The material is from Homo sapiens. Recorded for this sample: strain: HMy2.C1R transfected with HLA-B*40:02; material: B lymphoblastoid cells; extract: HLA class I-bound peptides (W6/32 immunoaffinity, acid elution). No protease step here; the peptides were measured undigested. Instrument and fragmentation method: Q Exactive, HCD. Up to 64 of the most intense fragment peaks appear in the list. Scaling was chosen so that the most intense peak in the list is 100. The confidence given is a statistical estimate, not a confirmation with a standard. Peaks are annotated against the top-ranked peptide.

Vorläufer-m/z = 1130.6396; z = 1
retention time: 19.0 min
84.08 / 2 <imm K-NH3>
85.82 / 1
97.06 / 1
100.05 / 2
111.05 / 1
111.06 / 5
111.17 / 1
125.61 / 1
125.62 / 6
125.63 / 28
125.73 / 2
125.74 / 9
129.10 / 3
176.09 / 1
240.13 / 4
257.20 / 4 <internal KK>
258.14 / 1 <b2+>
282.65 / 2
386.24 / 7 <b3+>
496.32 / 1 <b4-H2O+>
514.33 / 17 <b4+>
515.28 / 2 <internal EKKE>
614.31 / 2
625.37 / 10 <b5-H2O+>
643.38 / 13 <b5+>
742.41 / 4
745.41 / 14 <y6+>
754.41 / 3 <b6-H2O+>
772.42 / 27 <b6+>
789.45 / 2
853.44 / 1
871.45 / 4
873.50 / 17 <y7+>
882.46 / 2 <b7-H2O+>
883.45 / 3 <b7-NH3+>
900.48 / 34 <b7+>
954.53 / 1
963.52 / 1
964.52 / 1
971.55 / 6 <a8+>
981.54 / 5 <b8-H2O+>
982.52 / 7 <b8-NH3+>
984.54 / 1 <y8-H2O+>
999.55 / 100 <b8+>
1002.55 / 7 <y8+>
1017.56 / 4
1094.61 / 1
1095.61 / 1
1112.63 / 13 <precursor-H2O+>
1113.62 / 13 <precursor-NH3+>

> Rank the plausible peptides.
KEKKEEQVI
Match confidence: secure, 99%
Competing matches: -

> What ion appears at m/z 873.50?
m/z 873.50 is assigned as y7+, that is, the last 7 residues (KKEEQVI), charge 1+.

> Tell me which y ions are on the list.
y6, y7 and y8.

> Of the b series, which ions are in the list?
b2, b3, b4, b5, b6, b7 and b8.

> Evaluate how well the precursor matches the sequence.
m/z (calc) = 1130.6416; error = -1.7 ppm.